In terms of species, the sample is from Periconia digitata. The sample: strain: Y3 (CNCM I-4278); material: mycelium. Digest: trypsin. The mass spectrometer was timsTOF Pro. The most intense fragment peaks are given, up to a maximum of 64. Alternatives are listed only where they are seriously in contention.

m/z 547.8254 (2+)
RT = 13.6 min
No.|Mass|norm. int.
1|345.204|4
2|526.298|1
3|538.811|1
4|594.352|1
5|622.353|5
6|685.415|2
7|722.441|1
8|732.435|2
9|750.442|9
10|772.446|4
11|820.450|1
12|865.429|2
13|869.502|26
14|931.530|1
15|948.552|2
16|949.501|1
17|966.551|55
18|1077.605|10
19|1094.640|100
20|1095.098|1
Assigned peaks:
- 345.204: y3
- 685.415: y7
- 732.435: b8-H2O
- 750.442: b8
- 772.446: y8
- 869.502: y9
- 948.552: b10
- 966.551: y10
- 1094.640: p
Proposed peptide: KPPSGLGLPTK (very high)
Modified residues: none; Calculated monoisotopic mass: 1093.6495 Da; Error: -12.1 ppm; Explained intensity: 88%; Cleavages seen: 6 of 10; Source protein: Aconitate hydratase, mitochondrial (PDIGIT_LOCUS11642, A0A9W4UKW9); Position in protein: 525-535; Species: Periconia digitata; Precursor neutral mass: 1093.636 Da; Termini: one end was not made by the enzyme; Order not fixed by the main ion series: G5-L8, P9-T10